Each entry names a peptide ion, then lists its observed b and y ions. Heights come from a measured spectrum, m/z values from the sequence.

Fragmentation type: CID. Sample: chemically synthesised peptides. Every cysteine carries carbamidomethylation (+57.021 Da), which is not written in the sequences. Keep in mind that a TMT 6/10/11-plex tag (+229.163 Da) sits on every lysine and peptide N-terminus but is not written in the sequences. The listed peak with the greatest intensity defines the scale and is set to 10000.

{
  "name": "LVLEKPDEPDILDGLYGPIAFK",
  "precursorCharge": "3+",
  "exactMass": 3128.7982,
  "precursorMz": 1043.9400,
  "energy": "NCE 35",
  "ms2": [[343.254, 698, "b1"], [376.276, 3721, "y1"], [402.763, 233, "y5 2+"], [442.323, 1163, "b2"], [512.805, 698, "y7 2+"], [521.357, 233, "b5 2+"], [523.344, 930, "y2"], [555.407, 698, "b3"], [569.884, 465, "b6 2+"], [594.381, 1395, "y3"], [597.858, 233, "y9 2+"], [627.397, 5347, "b7 2+"], [655.371, 698, "y10 2+"], [684.449, 2559, "b4"], [691.918, 1628, "b8 2+"], [740.445, 930, "b9 2+"], [768.455, 465, "y12 2+"], [797.958, 2559, "b10 2+"], [804.518, 2325, "y5"], [854.500, 2325, "b11 2+"], [861.540, 3257, "y6"], [874.495, 698, "y14 2+"], [911.042, 2791, "b12 2+"], [968.556, 10000, "b13 2+"], [996.530, 3489, "y16 2+"], [997.067, 4883, "b14 2+"], [1024.603, 3022, "y7"], [1053.609, 2094, "b15 2+"], [1135.140, 4419, "b16 2+"], [1137.687, 233, "y8"], [1163.651, 3022, "b17 2+"], [1194.708, 3721, "y9"], [1223.685, 3022, "y18 2+"], [1253.787, 1628, "b7"], [1268.719, 1395, "b19 2+"], [1304.238, 465, "b20 2+"], [1309.735, 1395, "y10"], [1344.749, 1395, "y20 2+"], [1377.772, 2094, "b21 2+"], [1382.830, 465, "b8"], [1394.283, 2325, "y21 2+"], [1422.819, 465, "y11"], [1479.882, 465, "b9"], [1535.903, 465, "y12"], [1594.909, 698, "b10"], [1707.993, 1860, "b11"], [1877.026, 930, "y15"]]
}

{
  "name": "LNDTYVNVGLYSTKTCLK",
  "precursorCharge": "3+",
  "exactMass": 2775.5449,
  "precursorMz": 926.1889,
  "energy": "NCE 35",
  "ms2": [[343.254, 1100, "b1"], [375.723, 100, "y4 2+"], [376.276, 2600, "y1"], [457.297, 900, "b2"], [489.360, 1200, "y2"], [554.352, 600, "y5 2+"], [572.324, 6699, "b3"], [604.875, 700, "y6 2+"], [648.391, 2200, "y7 2+"], [649.390, 1700, "y3"], [673.372, 1600, "b4"], [729.923, 1700, "y8 2+"], [750.438, 3000, "y4"], [786.465, 1200, "y9 2+"], [814.976, 3701, "y10 2+"], [836.435, 3201, "b5"], [864.510, 2300, "y11 2+"], [935.504, 1899, "b6"], [971.066, 1700, "y13 2+"], [1014.064, 2200, "b14 2+"], [1049.547, 2500, "b7"], [1052.597, 1700, "y14 2+"], [1064.588, 1400, "b15 2+"], [1103.121, 10000, "y15 2+"], [1107.696, 1400, "y5"], [1144.604, 1200, "b16 2+"], [1148.615, 1801, "b8"], [1160.635, 1100, "y16 2+"], [1201.146, 2200, "b17 2+"], [1205.636, 1200, "b9"], [1208.744, 1700, "y6"], [1217.656, 2600, "y17 2+"], [1295.776, 2600, "y7"], [1318.720, 1000, "b10"], [1458.839, 1100, "y8"], [1481.784, 500, "b11"], [1568.816, 200, "b12"], [1571.923, 400, "y9"], [1628.945, 1000, "y10"], [1728.013, 100, "y11"], [1842.056, 200, "y12"]]
}

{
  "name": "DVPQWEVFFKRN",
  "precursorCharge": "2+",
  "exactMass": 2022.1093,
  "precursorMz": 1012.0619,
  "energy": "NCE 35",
  "ms2": [[345.197, 2400, "b1"], [444.266, 1100, "b2"], [541.318, 1200, "b3"], [646.420, 200, "y3"], [669.377, 900, "b4"], [677.877, 100, "y8 2+"], [741.906, 300, "y9 2+"], [790.433, 1600, "y10 2+"], [793.488, 500, "y4"], [839.967, 10000, "y11 2+"], [855.456, 700, "b5"], [867.985, 300, "b10 2+"], [940.557, 1000, "y5"], [946.035, 4399, "b11 2+"], [984.499, 2300, "b6"], [1039.625, 1100, "y6"], [1083.567, 500, "b7"], [1168.668, 600, "y7"], [1230.636, 400, "b8"], [1354.747, 300, "y8"], [1377.704, 200, "b9"], [1482.806, 800, "y9"], [1579.858, 2500, "y10"], [1678.927, 400, "y11"]]
}

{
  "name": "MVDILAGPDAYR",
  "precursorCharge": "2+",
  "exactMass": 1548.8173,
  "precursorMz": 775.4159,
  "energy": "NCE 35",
  "ms2": [[338.182, 100, "y2"], [361.211, 1700, "b1"], [409.219, 4399, "y3"], [460.279, 1200, "b2"], [575.306, 10000, "b3"], [621.299, 600, "y5"], [678.321, 2300, "y6"], [688.390, 2900, "b4"], [749.358, 2200, "y7"], [801.474, 3401, "b5"], [862.442, 2100, "y8"], [872.511, 3701, "b6"], [929.533, 1600, "b7"], [975.526, 7700, "y9"], [1090.553, 2100, "y10"], [1141.612, 3101, "b9"], [1189.621, 1899, "y11"], [1212.650, 500, "b10"], [1375.713, 600, "b11"]]
}

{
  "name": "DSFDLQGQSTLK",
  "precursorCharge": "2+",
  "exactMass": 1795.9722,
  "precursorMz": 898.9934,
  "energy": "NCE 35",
  "ms2": [[345.197, 1100, "b1"], [376.276, 2100, "y1"], [432.229, 700, "b2"], [489.360, 800, "y2"], [579.298, 700, "b3"], [590.407, 800, "y3"], [677.440, 1899, "y4"], [694.325, 10000, "b4"], [805.498, 700, "y5"], [807.409, 2000, "b5"], [862.520, 4299, "y6"], [935.467, 2800, "b6"], [990.578, 1300, "y7"], [992.489, 800, "b7"], [1103.662, 6499, "y8"], [1120.547, 1400, "b8"], [1207.579, 500, "b9"], [1218.689, 1100, "y9"], [1308.627, 500, "b10"], [1365.758, 500, "y10"], [1421.711, 800, "b11"], [1452.790, 1300, "y11"]]
}